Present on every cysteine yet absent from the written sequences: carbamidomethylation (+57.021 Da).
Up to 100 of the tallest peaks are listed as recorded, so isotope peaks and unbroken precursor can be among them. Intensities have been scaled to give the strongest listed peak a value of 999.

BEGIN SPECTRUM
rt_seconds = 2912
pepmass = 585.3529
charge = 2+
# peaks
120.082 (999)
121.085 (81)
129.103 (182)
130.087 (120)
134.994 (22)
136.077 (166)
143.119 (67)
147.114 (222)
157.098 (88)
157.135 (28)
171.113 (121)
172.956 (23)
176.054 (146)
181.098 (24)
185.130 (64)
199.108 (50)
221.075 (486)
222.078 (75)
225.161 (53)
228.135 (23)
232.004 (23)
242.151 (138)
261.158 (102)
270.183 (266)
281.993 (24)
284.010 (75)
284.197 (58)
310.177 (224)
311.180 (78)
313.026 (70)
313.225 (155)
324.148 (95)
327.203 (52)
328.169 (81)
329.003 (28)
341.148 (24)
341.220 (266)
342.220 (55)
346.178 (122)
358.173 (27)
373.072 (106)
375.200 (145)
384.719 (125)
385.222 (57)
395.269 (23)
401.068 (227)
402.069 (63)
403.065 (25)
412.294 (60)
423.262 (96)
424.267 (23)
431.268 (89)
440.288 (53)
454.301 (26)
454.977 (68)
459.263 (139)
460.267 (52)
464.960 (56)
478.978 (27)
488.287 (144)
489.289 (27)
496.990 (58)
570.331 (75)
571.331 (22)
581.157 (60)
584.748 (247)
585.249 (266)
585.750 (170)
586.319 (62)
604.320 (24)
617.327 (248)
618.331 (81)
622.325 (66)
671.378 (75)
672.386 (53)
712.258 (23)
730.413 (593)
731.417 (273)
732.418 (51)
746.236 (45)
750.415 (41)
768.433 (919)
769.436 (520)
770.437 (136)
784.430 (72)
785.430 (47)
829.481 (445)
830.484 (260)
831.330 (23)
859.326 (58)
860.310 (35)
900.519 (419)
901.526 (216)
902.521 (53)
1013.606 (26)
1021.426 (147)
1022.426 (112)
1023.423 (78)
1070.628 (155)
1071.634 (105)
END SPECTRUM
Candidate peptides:
1. VGLAVLELNNK 0.99
Mods: none; Elemental formula: C52H92N14O16; Calculated monoisotopic mass: 1168.6816 Da; Residues the ladder does not order: none
Fragment assignments: y1 +K = 147.114; y2 +N = 261.158; y3 +N = 375.200; y4 +L = 488.287; y5 +E = 617.327; y6 +L = 730.413; y7 +V = 829.481; y8 +A = 900.519; y9 +L = 1013.606; y10 +G = 1070.628; b2 +VG = 157.098; b3 +L = 270.183; b4 +A = 341.220; b5 +V = 440.288; y1-NH3 = 130.087; y3-NH3 = 358.173; a2 = 129.103; a4 = 313.225; a5 = 412.294; int. GLA = 242.151; int. LAV = 284.197; b4 13C = 342.220; y4 13C = 489.289; y5 13C = 618.331; y6 13C = 731.417; y6 13C2 = 732.418; y7 13C = 830.484; y8 13C = 901.526; y8 13C2 = 902.521; y10 13C = 1071.634

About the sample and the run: Biological source: Homo sapiens. Fragment ions were generated by HCD.